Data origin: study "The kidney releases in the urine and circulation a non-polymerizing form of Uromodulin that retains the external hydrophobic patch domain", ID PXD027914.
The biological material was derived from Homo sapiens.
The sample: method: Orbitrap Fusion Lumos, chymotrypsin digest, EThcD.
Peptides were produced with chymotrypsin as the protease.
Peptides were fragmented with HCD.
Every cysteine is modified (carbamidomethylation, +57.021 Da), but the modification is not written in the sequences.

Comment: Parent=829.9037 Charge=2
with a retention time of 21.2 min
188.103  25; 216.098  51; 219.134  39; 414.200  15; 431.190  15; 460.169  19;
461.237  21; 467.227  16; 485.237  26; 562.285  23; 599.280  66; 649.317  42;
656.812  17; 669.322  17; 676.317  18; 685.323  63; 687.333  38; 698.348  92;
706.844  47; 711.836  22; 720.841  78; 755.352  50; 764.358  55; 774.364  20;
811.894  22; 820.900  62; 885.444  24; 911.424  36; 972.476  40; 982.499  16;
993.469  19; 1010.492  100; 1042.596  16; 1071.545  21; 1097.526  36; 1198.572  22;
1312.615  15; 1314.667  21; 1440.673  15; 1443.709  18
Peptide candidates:
1. NTEDKVSHVSTGGGASL | 99%
Modified residues: none
Calculated mass: 1657.7907 Da
Mass error: +1.3 ppm
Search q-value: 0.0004
Precursor neutral mass: 1657.793 Da
Stretches of unproven order: N1-T2
Annotation: 219.134 y2; 461.237 y6; 562.285 y7; 649.317 y8; 885.444 y10; 972.476 y11; 1071.545 y12; 1314.667 y14; 1443.709 y15; 216.098 b2; 460.169 b4; 687.333 b6; 774.364 b7; 911.424 b8; 1010.492 b9; 1097.526 b10; 1198.572 b11; 1312.615 b13; 656.812 b13++; 685.323 b14++; 1440.673 b15; 720.841 b15++; 764.358 b16++; 669.322 b6-H2O; 993.469 b9-NH3; 676.317 b14-H2O++; 711.836 b15-H2O++; 755.352 b16-H2O++; 188.103 a2; 982.499 a9; 820.900 prec-H2O++